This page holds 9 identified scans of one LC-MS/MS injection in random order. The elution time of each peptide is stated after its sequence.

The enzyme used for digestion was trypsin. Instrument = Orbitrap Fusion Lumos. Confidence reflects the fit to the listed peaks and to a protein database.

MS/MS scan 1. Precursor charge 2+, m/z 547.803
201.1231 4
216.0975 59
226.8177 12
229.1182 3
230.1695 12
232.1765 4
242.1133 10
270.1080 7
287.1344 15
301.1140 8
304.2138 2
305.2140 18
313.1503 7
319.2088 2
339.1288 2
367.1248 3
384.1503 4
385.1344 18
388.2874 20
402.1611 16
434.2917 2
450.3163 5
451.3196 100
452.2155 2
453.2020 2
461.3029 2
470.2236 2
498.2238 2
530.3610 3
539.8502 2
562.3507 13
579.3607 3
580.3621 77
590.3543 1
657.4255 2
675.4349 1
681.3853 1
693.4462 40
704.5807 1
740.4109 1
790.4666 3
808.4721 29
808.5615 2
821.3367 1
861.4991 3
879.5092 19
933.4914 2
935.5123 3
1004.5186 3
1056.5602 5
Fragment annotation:
  451.3196 y1
  580.3621 y2
  693.4462 y3
  808.4721 y4
  879.5092 y5
  216.0975 b2
  287.1344 b3
  402.1611 b4
  434.2917 y1-NH3
  562.3507 y2-H2O
  675.4349 y3-H2O
  790.4666 y4-H2O
  861.4991 y5-H2O
  270.1080 b3-NH3
  384.1503 b4-H2O
  385.1344 b4-NH3
  498.2238 b5-NH3
  201.1231 DL-CO internal
  229.1182 DL internal
  301.1140 NAD internal
  305.2140 whole tag
Best hit: TNADLEK(tmtpro)
Posterior probability: 99%
Eluted at 33.5 min

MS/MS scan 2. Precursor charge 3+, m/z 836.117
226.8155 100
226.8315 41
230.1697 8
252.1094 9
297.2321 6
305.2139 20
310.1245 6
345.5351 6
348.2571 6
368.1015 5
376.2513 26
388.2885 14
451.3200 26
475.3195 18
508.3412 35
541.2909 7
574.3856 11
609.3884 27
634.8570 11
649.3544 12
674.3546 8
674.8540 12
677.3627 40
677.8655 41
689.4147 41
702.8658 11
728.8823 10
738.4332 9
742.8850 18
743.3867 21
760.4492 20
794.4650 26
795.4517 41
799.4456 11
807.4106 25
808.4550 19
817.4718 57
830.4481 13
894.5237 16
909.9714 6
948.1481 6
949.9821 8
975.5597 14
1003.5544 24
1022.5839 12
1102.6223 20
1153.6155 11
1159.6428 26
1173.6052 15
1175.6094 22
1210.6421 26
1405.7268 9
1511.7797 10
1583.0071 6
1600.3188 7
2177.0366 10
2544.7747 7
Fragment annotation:
  451.3200 y1
  508.3412 y2
  609.3884 y3
  738.4332 y4
  795.4517 y5
  894.5237 y6
  1022.5839 y7
  1153.6155 y8
  1210.6421 y9
  674.3546 y10²⁺
  702.8658 y11²⁺
  376.2513 b1
  475.3195 b2
  574.3856 b3
  689.4147 b4
  760.4492 b5
  817.4718 b6
  1003.5544 b7
  1102.6223 b8
  1159.6428 b9
  677.3627 b11²⁺
  742.8850 b12²⁺
  743.3867 y12-H2O²⁺
  348.2571 a1
  975.5597 a7
  830.4481 precursor-NH3³⁺
  252.1094 GHG internal
  305.2139 whole tag
  674.8540 y10²⁺ iso1
  677.8655 b11²⁺ iso1
Best hit: (tmtpro)-AVVDAGWVGHGMQVGQ(deam)TGK(tmtpro)
Posterior probability: 99%
Eluted at 68.2 min

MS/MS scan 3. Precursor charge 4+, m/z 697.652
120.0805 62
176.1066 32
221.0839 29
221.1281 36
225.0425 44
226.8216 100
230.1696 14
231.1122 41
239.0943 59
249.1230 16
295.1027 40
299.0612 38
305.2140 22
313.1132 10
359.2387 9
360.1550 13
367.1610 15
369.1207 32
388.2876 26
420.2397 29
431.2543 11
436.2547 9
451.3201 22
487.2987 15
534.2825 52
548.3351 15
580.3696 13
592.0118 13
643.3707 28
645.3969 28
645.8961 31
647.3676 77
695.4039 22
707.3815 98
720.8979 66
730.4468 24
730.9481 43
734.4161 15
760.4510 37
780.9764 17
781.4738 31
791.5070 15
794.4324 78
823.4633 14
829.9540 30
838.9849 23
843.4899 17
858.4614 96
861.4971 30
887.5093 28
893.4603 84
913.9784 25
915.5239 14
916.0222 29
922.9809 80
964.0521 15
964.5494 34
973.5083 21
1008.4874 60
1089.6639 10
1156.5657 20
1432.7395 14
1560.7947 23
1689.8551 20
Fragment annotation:
  791.5070 y4
  1089.6639 y7
  645.3969 y9²⁺
  730.4468 y11²⁺
  487.2987 y11³⁺
  780.9764 y12²⁺
  915.5239 y15²⁺
  964.0521 y16²⁺
  420.2397 b1
  534.2825 b2
  647.3676 b3
  760.4510 b4
  861.4971 b5
  843.4899 b5-H2O
  305.2140 whole tag
  645.8961 y9²⁺ iso1
  781.4738 y12²⁺ iso1
  916.0222 y15²⁺ iso1
  964.5494 y16²⁺ iso1
Best hit: (tmtpro)-N(deam)NLLTPGPDTGISLQVAPSK(tmtpro)R
Posterior probability: 90%
Also possible: (tmtpro)-NN(deam)LLTPGPDTGISLQVAPSK(tmtpro)R, probability 5%
The peaks do not settle the modification site.
Eluted at 73.1 min

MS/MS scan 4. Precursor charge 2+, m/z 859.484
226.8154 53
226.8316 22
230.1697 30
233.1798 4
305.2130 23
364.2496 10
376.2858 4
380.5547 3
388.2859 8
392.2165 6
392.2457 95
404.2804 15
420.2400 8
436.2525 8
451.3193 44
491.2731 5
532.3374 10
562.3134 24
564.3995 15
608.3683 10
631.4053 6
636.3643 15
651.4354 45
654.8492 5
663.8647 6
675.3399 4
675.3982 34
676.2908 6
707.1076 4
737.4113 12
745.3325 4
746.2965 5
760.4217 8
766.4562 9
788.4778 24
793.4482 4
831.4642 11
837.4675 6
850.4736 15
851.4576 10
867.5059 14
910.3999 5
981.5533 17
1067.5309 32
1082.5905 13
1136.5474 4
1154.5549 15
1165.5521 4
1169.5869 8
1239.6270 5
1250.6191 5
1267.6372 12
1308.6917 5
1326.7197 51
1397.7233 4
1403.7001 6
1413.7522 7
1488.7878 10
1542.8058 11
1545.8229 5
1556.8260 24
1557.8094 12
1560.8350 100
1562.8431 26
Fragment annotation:
  451.3193 y1
  564.3995 y2
  651.4354 y3
  766.4562 y4
  867.5059 y5
  981.5533 y6
  491.2731 y6²⁺
  1082.5905 y7
  1326.7197 y9
  663.8647 y9²⁺
  392.2457 b1
  636.3643 b3
  737.4113 b4
  851.4576 b5
  1067.5309 b7
  1154.5549 b8
  1267.6372 b9
  1308.6917 y9-H2O
  654.8492 y9-H2O²⁺
  1136.5474 b8-H2O
  1250.6191 b9-NH3
  364.2496 a1
  608.3683 a3
  850.4736 precursor-H2O²⁺
  676.2908 PFTNTD internal
  305.2130 whole tag
Best hit: (tmtpro)-SPFTNTDSLK(tmtpro)
Posterior probability: 99%
Eluted at 62.5 min

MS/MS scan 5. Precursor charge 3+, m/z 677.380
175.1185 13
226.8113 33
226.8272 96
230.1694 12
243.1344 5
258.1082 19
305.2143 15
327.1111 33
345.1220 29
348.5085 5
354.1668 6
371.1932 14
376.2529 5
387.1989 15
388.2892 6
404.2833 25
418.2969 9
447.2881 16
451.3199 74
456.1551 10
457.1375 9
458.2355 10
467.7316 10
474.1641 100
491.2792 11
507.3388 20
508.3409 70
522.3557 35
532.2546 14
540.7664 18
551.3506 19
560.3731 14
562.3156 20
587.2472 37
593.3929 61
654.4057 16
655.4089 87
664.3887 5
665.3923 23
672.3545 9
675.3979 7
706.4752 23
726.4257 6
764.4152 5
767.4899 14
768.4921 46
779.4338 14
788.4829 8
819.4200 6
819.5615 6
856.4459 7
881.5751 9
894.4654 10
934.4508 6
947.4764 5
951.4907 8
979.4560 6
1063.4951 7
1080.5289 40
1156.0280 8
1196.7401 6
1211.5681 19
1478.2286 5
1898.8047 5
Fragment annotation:
  451.3199 y1
  522.3557 y2
  593.3929 y3
  706.4752 y4
  819.5615 y5
  404.2833 b1
  551.3506 b2
  665.3923 b3
  779.4338 b4
  894.4654 b5
  951.4907 b6
  1080.5289 b7
  1211.5681 b8
  934.4508 b6-NH3
  1063.4951 b7-NH3
  305.2143 whole tag
Best hit: (tmtpro)-VFNNN(deam)GEMLIAAK(tmtpro)
Posterior probability: 98%
Eluted at 78.4 min

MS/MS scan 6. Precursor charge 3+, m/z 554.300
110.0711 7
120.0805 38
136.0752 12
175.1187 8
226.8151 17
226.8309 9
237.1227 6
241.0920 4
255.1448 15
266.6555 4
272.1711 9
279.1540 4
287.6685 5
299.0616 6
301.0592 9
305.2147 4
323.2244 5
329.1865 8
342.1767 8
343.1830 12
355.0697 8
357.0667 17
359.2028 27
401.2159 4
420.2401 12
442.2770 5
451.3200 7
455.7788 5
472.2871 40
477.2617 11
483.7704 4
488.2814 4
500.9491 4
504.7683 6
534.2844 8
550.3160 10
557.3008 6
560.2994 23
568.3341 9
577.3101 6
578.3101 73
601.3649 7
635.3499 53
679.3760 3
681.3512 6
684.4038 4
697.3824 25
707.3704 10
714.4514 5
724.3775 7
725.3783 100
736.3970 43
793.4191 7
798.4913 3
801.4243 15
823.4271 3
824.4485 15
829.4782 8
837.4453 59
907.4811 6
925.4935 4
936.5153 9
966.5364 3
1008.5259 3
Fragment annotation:
  175.1187 y1
  272.1711 y2
  359.2028 y3
  472.2871 y4
  635.3499 y5
  736.3970 y6
  837.4453 y7
  936.5153 y8
  420.2401 b1
  477.2617 b2
  578.3101 b3
  725.3783 b4
  824.4485 b5
  925.4935 b6
  255.1448 y2-NH3
  342.1767 y3-NH3
  560.2994 b3-H2O
  707.3704 b4-H2O
  907.4811 b6-H2O
  1008.5259 b7-H2O
  550.3160 a3
  697.3824 a4
  120.0805 Imm-F
  136.0752 Imm-Y
  305.2147 whole tag
Best hit: (tmtpro)-N(deam)GTFVTTYLSPR
Posterior probability: 99%
Eluted at 71.9 min

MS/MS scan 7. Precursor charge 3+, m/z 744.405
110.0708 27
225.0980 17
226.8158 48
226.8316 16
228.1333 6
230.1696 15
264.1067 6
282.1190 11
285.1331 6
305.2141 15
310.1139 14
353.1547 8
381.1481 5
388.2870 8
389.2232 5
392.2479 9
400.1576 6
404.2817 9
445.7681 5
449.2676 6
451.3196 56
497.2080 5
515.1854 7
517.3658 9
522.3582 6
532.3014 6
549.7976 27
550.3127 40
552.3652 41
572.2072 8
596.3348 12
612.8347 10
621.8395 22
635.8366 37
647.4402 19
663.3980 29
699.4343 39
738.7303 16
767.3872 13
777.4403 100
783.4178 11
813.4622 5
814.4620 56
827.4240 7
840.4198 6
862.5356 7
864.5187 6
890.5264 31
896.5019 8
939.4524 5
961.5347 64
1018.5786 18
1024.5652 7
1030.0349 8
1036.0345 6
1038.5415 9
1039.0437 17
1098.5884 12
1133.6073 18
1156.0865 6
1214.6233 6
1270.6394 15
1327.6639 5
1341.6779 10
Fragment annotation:
  451.3196 y1
  552.3652 y2
  699.4343 y3
  814.4620 y4
  961.5347 y5
  1098.5884 y6
  549.7976 y6²⁺
  1270.6394 y8
  1341.6779 y9
  392.2479 b1
  449.2676 b2
  550.3127 b3
  663.3980 b4
  777.4403 b5
  890.5264 b6
  1018.5786 b8
  1133.6073 b9
  635.8366 b10²⁺
  840.4198 b13²⁺
  532.3014 b3-H2O
  862.5356 a6
  738.7303 precursor-NH3³⁺
  228.1333 LN internal
  285.1331 HF internal
  310.1139 GN(deam)H internal
  381.1481 AGN(deam)H internal
  400.1576 N(deam)HF internal
  515.1854 N(deam)HFD internal
  110.0708 Imm-H
  305.2141 whole tag
Best hit: (tmtpro)-SGTLNIAGN(deam)HFDFTK(tmtpro)
Posterior probability: 99%
Eluted at 71.7 min

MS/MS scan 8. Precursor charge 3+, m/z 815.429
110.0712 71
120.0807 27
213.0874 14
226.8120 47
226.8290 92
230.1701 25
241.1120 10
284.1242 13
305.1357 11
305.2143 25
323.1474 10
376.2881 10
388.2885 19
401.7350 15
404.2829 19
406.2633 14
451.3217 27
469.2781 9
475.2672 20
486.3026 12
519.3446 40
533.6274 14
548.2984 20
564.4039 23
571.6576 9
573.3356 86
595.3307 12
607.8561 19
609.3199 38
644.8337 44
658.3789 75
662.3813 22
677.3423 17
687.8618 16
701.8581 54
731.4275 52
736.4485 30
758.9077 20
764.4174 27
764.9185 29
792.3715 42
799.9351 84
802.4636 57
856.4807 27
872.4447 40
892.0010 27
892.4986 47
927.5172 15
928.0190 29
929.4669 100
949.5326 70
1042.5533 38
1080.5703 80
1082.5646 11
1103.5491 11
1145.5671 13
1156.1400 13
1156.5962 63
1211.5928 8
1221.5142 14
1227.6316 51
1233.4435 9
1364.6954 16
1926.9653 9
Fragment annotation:
  486.3026 y4
  573.3356 y5
  872.4447 y8
  929.4669 y9
  1042.5533 y10
  1156.5962 y11
  1227.6316 y12
  1364.6954 y13
  406.2633 b1
  519.3446 b2
  731.4275 b4
  802.4636 b5
  949.5326 b6
  1080.5703 b7
  609.3199 b8²⁺
  644.8337 b9²⁺
  701.8581 b10²⁺
  469.2781 y4-NH3
  213.0874 PD internal
  284.1242 PDA internal
  323.1474 HAN internal
  110.0712 Imm-H
  120.0807 Imm-F
  305.2143 whole tag
Best hit: (tmtpro)-TLPDAFMHANIGPSDSPITR
Posterior probability: 90%
Eluted at 75.3 min

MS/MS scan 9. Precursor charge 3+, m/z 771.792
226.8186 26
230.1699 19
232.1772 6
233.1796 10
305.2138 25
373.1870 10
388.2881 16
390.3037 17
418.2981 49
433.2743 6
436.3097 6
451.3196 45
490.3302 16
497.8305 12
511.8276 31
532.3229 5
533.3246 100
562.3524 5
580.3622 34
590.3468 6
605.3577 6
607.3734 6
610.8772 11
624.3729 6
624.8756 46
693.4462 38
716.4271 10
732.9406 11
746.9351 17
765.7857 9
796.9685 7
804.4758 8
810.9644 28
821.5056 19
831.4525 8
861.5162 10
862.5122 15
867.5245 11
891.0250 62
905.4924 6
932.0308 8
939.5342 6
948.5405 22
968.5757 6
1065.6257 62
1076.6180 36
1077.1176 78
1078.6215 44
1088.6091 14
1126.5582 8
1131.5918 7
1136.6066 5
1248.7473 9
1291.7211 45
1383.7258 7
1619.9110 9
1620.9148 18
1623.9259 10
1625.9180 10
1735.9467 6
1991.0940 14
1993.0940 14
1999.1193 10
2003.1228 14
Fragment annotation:
  451.3196 y1
  580.3622 y2
  693.4462 y3
  821.5056 y4
  968.5757 y5
  1065.6257 y6
  1291.7211 y8
  862.5122 y9²⁺
  891.0250 y10²⁺
  948.5405 y11²⁺
  418.2981 b1
  533.3246 b2
  590.3468 b3
  511.8276 b4²⁺
  1248.7473 b6
  624.8756 b6²⁺
  746.9351 b8²⁺
  1620.9148 b9
  810.9644 b9²⁺
  932.0308 b11²⁺
  804.4758 y4-NH3
  939.5342 y11-H2O²⁺
  390.3037 a1
  562.3524 a3
  765.7857 precursor-H2O³⁺
  373.1870 PFQ internal
  490.3302 GK(tmtpro) internal
  605.3577 N(deam)GK(tmtpro) internal
  716.4271 GK(tmtpro)PE internal
  305.2138 whole tag
Best hit: (tmtpro)-LN(deam)GK(tmtpro)PEPFQLEK(tmtpro)
Posterior probability: 99%
Eluted at 70.8 min